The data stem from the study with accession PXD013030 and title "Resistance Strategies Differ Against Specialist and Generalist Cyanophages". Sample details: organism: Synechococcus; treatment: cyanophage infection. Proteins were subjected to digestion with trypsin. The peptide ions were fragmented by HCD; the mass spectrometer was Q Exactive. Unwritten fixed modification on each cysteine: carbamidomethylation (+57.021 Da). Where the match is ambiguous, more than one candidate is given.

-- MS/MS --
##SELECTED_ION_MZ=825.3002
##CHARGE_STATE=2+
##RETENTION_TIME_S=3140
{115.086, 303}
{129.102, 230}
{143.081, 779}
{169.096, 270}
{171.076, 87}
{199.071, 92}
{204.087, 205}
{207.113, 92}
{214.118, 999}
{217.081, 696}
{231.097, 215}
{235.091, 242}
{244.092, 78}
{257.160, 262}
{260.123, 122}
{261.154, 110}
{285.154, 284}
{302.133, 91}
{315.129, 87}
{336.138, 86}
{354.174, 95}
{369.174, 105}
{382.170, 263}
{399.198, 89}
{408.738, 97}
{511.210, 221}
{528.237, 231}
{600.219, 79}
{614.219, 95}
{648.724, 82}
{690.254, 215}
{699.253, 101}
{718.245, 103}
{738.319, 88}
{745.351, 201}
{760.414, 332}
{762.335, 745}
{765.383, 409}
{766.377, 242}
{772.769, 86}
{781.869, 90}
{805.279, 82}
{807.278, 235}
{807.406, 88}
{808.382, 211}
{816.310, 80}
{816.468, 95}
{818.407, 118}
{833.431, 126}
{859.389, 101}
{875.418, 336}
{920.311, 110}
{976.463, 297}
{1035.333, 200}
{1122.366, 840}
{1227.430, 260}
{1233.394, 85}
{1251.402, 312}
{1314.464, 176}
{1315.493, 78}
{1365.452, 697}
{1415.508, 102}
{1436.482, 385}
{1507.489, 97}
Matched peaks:
115.086 a2
143.081 b2
214.118 b3
217.081 y2-H2O
231.097 int(TE)
235.091 y2
244.092 int(NE)
257.160 a4
285.154 b4
315.129 int(ANE)
336.138 y3
382.170 b5-NH3
399.198 b5
511.210 b6-NH3
528.237 b6
718.245 y7
805.279 y8
920.311 y9
1035.333 y10
1122.366 y11
1227.430 b13
1233.394 y12-H2O
1251.402 y12
1314.464 b14
1365.452 y13
1415.508 b15
1436.482 y14
Best hit: AAAANESDDSGTDSTES with a sodium ion in place of a proton (+21.982 Da) (unlocalised) (very likely, 90%)
Neutral mass: 1648.586 Da